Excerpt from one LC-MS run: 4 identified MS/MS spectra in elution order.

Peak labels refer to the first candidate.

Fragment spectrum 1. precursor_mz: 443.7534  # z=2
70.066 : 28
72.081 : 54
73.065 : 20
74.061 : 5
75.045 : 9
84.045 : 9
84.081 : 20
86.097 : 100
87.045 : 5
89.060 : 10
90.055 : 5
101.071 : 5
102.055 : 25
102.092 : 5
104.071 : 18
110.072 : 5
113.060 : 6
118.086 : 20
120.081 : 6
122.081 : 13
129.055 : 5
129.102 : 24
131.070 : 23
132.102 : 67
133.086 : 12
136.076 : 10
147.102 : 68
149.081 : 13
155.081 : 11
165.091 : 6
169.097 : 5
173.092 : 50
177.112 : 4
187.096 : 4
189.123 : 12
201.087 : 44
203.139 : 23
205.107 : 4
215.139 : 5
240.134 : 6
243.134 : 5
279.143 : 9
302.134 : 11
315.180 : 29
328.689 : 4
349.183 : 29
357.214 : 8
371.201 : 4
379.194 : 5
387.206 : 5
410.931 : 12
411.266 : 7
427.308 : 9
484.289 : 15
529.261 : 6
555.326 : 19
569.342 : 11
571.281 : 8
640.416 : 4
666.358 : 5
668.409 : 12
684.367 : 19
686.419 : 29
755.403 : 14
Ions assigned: 132.10 = y1 +L | 203.14 = y2 +A | 686.42 = y8 | 201.09 = b2 +AE | 571.28 = b7 | 684.37 = b8 +L | 755.40 = b9 +A | 666.36 = b8-H2O | 173.09 = a2 | 84.05 = imm(E-H2O) | 84.08 = imm(K-NH3) | 86.10 = imm(L/I) | 102.06 = imm(E)
Sequence: AEGGKGALAL
P(correct): 90%
Lower-ranked matches: none close
Modified residues: none | Elemental formula: C38H67N11O13 | Mass error: +0.3 ppm | Backbone bonds with an ion: 4 of 9 | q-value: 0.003 | Measured neutral mass: 885.492 Da

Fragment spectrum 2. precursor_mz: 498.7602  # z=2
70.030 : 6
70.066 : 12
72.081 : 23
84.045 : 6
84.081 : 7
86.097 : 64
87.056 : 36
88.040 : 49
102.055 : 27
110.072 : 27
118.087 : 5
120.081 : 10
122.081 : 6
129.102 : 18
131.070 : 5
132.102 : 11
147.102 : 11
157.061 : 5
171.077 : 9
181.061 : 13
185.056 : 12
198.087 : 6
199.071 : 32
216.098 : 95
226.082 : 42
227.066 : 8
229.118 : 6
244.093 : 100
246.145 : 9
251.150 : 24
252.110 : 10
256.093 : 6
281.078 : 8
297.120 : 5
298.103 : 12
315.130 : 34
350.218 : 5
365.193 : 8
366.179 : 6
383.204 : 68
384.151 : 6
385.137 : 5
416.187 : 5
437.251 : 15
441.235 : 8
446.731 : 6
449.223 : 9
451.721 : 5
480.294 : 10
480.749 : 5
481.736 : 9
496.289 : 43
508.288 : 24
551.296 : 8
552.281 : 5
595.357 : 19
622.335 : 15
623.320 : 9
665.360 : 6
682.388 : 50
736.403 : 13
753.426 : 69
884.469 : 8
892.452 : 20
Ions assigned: 132.10 = y1 +L | 246.15 = y2 +N | 383.20 = y3 +H | 496.29 = y4 +L | 595.36 = y5 +V | 682.39 = y6 +S | 753.43 = y7 +A | 244.09 = b2 +NE | 315.13 = b3 +A | 229.12 = y2-NH3 | 365.19 = y3-H2O | 366.18 = y3-NH3 | 665.36 = y6-NH3 | 736.40 = y7-NH3 | 226.08 = b2-H2O | 227.07 = b2-NH3 | 297.12 = b3-H2O | 298.10 = b3-NH3 | 384.15 = b4-H2O | 385.14 = b4-NH3 | 87.06 = a1 | 216.10 = a2 | 251.15 = internal LH | 252.11 = internal HN | 350.22 = internal VLH | 437.25 = internal SVLH | 72.08 = imm(V) | 84.05 = imm(E-H2O) | 86.10 = imm(L/I) | 102.06 = imm(E) | 110.07 = imm(H)
Sequence: NEASVLHNL
P(correct): 99%
Lower-ranked matches: none close
Modified residues: none | Elemental formula: C42H69N13O15 | Mass error: +2.2 ppm | Backbone bonds with an ion: 7 of 8 | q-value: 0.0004 | Measured neutral mass: 995.506 Da

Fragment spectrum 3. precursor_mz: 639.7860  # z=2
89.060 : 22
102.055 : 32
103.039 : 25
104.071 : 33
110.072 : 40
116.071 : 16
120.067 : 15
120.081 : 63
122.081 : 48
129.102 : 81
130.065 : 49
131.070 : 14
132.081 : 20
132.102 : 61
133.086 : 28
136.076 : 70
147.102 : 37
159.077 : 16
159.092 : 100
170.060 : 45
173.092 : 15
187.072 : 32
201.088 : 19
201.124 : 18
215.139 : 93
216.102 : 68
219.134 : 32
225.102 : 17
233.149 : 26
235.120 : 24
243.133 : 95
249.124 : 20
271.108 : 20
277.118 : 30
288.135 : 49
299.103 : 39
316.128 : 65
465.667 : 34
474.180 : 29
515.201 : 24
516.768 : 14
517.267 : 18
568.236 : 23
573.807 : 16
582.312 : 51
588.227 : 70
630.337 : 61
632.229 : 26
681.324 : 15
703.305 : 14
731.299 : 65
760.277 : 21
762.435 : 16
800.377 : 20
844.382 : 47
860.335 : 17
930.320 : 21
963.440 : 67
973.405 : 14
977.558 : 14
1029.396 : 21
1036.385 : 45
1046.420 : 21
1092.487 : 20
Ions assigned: 120.07 = y1 +T | 233.15 = y2 +I | 800.38 = y7 | 963.44 = y8 +Y | 1092.49 = y9 +E | 316.13 = b2 +WE | 474.18 = b7^2 | 1046.42 = b8 +V | 102.06 = y1-H2O | 215.14 = y2-H2O | 288.14 = a2 | 110.07 = imm(H) | 136.08 = imm(Y) | 159.09 = imm(W)
Sequence: WEYDESHVIT
P(correct): 99%
Lower-ranked matches: none close
Modified residues: none | Elemental formula: C58H79N13O20 | Mass error: +0.8 ppm | Backbone bonds with an ion: 6 of 9 | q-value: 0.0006 | Measured neutral mass: 1277.557 Da

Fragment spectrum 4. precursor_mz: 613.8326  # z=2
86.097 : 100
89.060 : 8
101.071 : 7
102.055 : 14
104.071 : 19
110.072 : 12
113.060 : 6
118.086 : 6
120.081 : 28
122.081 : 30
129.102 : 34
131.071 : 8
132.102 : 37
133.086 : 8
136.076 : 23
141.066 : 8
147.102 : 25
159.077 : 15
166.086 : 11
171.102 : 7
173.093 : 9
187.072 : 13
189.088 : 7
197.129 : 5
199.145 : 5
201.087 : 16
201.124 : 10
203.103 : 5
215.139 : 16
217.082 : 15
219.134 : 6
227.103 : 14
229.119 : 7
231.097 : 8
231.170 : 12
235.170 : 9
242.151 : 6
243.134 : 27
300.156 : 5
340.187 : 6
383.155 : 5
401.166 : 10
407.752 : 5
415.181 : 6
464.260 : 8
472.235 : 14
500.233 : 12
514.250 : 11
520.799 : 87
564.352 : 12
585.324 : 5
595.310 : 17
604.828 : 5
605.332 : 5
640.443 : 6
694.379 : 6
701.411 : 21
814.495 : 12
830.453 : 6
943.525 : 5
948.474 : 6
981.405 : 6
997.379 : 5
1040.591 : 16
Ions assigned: 132.10 = y1 +L | 564.35 = y4 +YLR | 701.41 = y5 +H | 814.50 = y6 +L | 407.75 = y6^2 | 1040.59 = y8 +PE | 520.80 = y8^2 | 585.32 = y9^2 +E | 187.07 = b2 +GE | 159.08 = a2 | 604.83 = precursor-H2O^2 | 215.14 = internal EL-CO | 227.10 = internal EP | 243.13 = internal EL | 340.19 = internal PEL | 86.10 = imm(L/I) | 102.06 = imm(E) | 110.07 = imm(H) | 136.08 = imm(Y) | 605.33 = precursor-H2O^2 isotope
Sequence: GEPELHYLRL
P(correct): 98%
Lower-ranked matches: none close
Modified residues: none | Elemental formula: C56H87N15O16 | Mass error: +4.2 ppm | Backbone bonds with an ion: 6 of 9 | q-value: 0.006 | Measured neutral mass: 1225.651 Da

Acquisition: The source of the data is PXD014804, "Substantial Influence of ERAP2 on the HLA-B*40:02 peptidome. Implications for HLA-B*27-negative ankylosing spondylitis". Sample origin: Homo sapiens. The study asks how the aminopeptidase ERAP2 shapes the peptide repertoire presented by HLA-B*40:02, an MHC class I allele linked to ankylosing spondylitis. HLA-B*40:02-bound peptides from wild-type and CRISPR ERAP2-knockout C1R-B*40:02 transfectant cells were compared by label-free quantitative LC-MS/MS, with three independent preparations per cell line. Recorded for this sample: strain: HMy2.C1R transfected with HLA-B*40:02; material: B lymphoblastoid cells; extract: HLA class I-bound peptides (W6/32 immunoaffinity, acid elution). No enzymatic digestion preceded the measurement of these peptides. The measurements used Q Exactive as the mass spectrometer and HCD for fragmentation.